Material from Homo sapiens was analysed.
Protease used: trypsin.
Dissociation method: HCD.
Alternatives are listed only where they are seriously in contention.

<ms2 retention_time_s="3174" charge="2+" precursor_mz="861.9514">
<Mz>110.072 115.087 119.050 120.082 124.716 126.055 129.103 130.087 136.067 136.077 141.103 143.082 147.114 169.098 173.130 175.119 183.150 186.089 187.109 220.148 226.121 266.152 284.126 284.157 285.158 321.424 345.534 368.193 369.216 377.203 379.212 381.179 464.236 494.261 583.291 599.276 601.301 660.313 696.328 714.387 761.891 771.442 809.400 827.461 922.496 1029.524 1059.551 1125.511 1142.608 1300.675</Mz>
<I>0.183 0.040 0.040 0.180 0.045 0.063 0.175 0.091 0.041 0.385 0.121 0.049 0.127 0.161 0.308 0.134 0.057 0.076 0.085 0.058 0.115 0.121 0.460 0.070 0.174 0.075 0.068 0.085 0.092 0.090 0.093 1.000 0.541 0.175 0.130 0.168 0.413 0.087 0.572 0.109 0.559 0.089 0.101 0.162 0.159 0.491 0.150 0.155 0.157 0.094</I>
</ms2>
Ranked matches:
- SLPPADISDIIHSTEK | 99%
PTMs: none | Chemical formula: C75H123N19O27 | Share of listed intensity explained: 58% | Source protein: E3 ubiquitin-protein ligase MYCBP2 (MYCBP2, O75592)
Peak identities:
- y1, 147.114
- y3, 377.203
- y4, 464.236
- y5, 601.301
- y6, 714.387
- y7, 827.461
- y9, 1029.524
- y10, 1142.608
- y14++, 761.891
- y1-H2O, 129.103
- y1-NH3, 130.087
- y5-H2O, 583.291
- a2, 173.130
- internal PPA, 266.152
- internal PAD, 284.126
- internal PPAD, 381.179
- internal PPADI, 494.261
- imm(H), 110.072